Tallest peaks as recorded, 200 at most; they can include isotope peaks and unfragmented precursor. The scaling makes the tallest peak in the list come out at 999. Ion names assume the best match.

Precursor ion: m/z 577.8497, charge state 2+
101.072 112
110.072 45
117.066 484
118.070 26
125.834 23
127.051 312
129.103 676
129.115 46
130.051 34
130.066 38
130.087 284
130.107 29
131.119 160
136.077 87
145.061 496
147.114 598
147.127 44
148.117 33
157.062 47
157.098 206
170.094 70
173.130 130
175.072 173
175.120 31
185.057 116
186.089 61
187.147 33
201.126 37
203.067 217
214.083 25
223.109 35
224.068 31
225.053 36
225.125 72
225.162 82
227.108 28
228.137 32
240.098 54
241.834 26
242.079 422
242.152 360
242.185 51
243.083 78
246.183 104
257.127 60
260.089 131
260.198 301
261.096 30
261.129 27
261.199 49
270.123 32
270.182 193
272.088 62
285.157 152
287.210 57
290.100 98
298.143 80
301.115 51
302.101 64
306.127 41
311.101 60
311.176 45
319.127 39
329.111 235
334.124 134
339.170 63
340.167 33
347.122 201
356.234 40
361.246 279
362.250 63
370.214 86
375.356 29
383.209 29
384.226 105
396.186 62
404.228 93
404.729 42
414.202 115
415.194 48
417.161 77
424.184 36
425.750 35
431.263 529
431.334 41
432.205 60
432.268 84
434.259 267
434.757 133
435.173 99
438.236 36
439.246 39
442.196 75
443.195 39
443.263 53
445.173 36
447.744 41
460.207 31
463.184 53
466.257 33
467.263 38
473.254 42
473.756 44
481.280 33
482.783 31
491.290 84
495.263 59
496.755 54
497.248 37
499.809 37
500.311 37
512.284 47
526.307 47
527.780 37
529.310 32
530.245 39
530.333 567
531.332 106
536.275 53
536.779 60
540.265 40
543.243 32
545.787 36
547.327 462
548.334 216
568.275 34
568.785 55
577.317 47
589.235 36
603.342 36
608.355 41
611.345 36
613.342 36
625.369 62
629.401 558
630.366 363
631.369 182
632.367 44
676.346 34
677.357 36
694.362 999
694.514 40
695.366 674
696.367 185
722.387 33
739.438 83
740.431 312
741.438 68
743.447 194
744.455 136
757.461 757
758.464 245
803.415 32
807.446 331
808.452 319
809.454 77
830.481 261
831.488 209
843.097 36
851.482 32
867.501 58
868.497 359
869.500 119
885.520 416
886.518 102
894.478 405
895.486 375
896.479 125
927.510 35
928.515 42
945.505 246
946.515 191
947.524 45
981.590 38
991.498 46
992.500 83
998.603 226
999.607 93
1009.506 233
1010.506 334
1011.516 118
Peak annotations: [(757.46, "y7"), (129.10, "a2"), (147.11, "y1"), (530.33, "y5"), (629.40, "y6"), (431.26, "y4"), (885.52, "y8"), (868.50, "y8-NH3"), (740.43, "y7-NH3"), (130.09, "y1-NH3"), (758.46, "y7 isotope"), (998.60, "y9"), (157.10, "b2"), (270.18, "b3"), (285.16, "internal-VGQ"), (869.50, "y8-NH3 isotope"), (101.07, "imm Q"), (531.33, "y5 isotope"), (384.23, "internal-QVVG"), (246.18, "y2"), (886.52, "y8 isotope"), (999.61, "y9 isotope"), (491.29, "y9-NH3++"), (432.27, "y4 isotope"), (741.44, "y7-NH3 isotope"), (625.37, "b6"), (443.26, "y8++"), (242.19, "a3"), (499.81, "y9++"), (500.31, "y9++ isotope"), (148.12, "y1 isotope")]
Match: GVLQQVVGQVK
Match confidence: confident
Not ruled out: none close
Elemental formula: C51H91N15O15 | Monoisotopic mass: 1153.6819 Da | Precursor mass error: +2.5 ppm | Share of listed intensity explained: 31% | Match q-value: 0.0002 | Source protein: ABC transporter (DEACI_2835, A0A8S0WGT0) | Position in protein: 36-46 | Taxon: Acididesulfobacillus acetoxydans | Neutral mass: 1153.685 Da | Order not fixed by the main ion series: G1-V2, G8-Q9
Probably co-isolated: GSDSIM[Oxidation]WTLK, 2+, precursor 577.28. Ions: b2 145.06, b3 260.09, y2 260.20, b4 347.12, y3 361.25, b5 460.21, y4 547.33, y5 694.36, y6 807.45, y7 894.48, y8 1009.51

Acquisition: Sample source (organism): Acididesulfobacillus acetoxydans. Sample conditions: strain: DSM 29876; material: cells; medium: anoxic basal medium with glycerol and yeast extract; time: mid-exponential phase; treatment: sulfate as electron acceptor (20 mM sulfate). Protein digestion was performed with trypsin. The peptide ions were fragmented by HCD; the mass spectrometer was Orbitrap Exploris 480.